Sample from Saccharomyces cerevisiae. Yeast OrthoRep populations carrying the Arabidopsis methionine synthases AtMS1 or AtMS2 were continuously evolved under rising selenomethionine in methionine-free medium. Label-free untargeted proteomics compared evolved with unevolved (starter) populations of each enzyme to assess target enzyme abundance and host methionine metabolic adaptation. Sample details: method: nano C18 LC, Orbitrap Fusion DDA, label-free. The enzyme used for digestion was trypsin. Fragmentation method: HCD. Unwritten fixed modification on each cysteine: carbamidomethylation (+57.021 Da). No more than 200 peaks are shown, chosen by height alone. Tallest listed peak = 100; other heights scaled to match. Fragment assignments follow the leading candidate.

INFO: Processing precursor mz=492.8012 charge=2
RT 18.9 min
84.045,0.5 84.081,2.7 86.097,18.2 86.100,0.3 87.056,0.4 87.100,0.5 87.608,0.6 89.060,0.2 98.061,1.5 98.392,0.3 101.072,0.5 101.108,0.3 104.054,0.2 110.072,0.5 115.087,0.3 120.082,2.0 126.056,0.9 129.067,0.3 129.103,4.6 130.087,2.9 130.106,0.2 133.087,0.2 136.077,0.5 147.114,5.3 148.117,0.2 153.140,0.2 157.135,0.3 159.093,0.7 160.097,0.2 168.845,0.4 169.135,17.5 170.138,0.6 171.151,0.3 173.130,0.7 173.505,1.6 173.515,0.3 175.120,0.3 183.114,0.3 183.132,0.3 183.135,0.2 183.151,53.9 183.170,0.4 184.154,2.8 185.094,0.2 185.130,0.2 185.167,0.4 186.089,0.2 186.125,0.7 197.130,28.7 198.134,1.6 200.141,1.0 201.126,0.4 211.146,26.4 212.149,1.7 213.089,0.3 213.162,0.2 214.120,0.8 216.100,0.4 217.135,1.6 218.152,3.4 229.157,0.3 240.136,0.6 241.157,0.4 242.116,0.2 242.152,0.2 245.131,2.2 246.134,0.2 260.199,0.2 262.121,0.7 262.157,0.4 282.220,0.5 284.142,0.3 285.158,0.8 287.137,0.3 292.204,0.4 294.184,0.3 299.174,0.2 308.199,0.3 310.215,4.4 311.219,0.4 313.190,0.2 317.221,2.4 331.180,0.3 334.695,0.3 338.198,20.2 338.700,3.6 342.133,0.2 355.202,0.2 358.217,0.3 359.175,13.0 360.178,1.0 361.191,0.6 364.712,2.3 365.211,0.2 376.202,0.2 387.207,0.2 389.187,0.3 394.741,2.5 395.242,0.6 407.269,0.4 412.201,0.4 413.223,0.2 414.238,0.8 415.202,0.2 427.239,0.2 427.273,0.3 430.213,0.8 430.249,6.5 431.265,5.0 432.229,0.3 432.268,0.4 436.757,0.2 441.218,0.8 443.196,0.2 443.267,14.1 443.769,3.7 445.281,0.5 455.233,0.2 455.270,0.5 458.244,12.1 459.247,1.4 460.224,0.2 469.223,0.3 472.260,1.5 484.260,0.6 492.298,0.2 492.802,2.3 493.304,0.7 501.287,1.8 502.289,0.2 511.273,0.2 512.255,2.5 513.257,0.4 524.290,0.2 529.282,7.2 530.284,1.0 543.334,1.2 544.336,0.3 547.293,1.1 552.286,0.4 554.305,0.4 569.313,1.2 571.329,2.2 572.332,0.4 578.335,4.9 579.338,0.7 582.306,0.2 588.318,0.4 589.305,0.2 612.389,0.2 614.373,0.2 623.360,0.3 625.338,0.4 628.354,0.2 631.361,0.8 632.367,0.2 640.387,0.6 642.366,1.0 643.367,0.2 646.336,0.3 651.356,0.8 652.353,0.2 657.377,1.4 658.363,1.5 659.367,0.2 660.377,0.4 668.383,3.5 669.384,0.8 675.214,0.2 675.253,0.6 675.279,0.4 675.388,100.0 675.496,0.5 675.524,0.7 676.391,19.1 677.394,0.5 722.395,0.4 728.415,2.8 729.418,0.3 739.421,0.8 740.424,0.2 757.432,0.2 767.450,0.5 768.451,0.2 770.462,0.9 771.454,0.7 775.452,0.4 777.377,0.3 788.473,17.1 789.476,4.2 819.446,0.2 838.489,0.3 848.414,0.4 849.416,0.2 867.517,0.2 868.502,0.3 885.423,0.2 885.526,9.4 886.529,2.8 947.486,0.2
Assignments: y1 (147.114), y2 (218.152), y3 (317.221), y4 (431.265), y5 (578.335), y6 (675.388), y6++ (338.198), y7 (788.473), y7++ (394.741), y8 (885.526), y8++ (443.267), b2 (197.130), b3 (310.215), b4 (407.269), b6 (668.383), b7 (767.450), b8 (838.489), y1-H2O (129.103), y1-NH3 (130.087), y2-H2O (200.141), y2-NH3 (201.126), y4-NH3 (414.238), y6-NH3 (658.363), y7-NH3 (771.454), y8-NH3 (868.502), b3-H2O (292.204), b6-NH3 (651.356), a2 (169.135), a3 (282.220), a6 (640.387), parent++ (492.802), internal-PL-CO (183.151), internal-NV-CO (186.125), internal-PL (211.146), internal-NV (214.120), internal-PF-CO (217.135), internal-PF (245.131), internal-FN (262.121), internal-NVA (285.158), internal-PLP (308.199), internal-LPF (358.217), internal-PFN (359.175), internal-FNV (361.191), internal-FNVA (432.229), internal-PLPF (455.270), internal-PFNV (458.244), internal-LPFN (472.260), internal-PFNVA (529.282), internal-PLPFN (569.313), immonium K-NH3 (84.081), immonium L/I (86.097), immonium N (87.056), immonium K (101.108), immonium F (120.082), immonium L/I iso1 (87.100), y1-H2O iso1 (130.106), y1 iso1 (148.117), a2 iso1 (170.138), internal-PL-CO iso1 (184.154), b2 iso1 (198.134), internal-PL iso1 (212.149), internal-PF iso1 (246.134), b3 iso1 (311.219), y6++ iso1 (338.700), internal-PFN iso1 (360.178), y7++ iso1 (395.242), y4 iso1 (432.268), y8++ iso1 (443.769), internal-PFNV iso1 (459.247), parent++ iso1 (493.304), internal-PFNVA iso1 (530.284), y5 iso1 (579.338), b6-NH3 iso1 (652.353), y6-NH3 iso1 (659.367), b6 iso1 (669.384), y6 iso1 (676.391), y6 iso2 (677.394), b7 iso1 (768.451), y7 iso1 (789.476), y8 iso1 (886.529)
Best hit: VPLPFNVAK
Estimated probability: 99%
Monoisotopic mass: 983.5804 Da | Intensity explained: 88% | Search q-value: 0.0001 | Protein's organism: Saccharomyces cerevisiae | Measured neutral mass: 983.588 Da